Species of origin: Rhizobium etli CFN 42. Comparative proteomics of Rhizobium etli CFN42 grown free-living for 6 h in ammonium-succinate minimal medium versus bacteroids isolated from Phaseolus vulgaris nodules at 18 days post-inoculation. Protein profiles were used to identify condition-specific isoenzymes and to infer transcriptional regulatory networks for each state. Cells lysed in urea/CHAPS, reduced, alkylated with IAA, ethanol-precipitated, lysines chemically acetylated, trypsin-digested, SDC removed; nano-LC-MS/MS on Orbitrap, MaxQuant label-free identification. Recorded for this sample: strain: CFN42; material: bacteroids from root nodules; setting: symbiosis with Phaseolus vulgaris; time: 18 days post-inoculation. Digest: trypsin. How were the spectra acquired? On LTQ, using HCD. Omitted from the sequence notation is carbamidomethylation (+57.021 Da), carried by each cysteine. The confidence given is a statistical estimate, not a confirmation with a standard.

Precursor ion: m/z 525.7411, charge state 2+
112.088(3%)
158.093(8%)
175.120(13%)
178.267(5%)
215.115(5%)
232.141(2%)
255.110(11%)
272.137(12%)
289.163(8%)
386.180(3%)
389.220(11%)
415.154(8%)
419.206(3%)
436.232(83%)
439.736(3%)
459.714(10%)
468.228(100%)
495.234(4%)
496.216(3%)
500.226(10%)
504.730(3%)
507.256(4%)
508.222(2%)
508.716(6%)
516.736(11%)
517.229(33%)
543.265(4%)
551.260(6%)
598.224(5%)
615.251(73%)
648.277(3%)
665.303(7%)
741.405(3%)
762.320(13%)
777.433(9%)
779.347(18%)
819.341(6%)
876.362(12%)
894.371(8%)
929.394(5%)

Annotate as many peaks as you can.
y1	175.12
y2	232.14
y3	289.16
y4	436.23
y5	551.26
y6	665.30
y7	779.35
y8++	468.23
b2	272.14
b3	386.18
b4	500.23
b5	615.25
b6	762.32
b7	819.34
b8	876.36
y1-NH3	158.09
y2-NH3	215.12
y4-NH3	419.21
y6-NH3	648.28
y8-NH3++	459.71
b2-NH3	255.11
b5-NH3	598.22
precursor-H2O++	516.74
precursor-NH3++	517.23
Imm-R-NH3	112.09

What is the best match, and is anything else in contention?
DRNNDFGGR, 0.99

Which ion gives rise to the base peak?
m/z 468.228 corresponds to y8++, i.e. the last 8 residues (RNNDFGGR), charge 2+.

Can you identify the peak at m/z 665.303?
Peak m/z 665.303 -> y6: the last 6 residues (NDFGGR), charge 1+.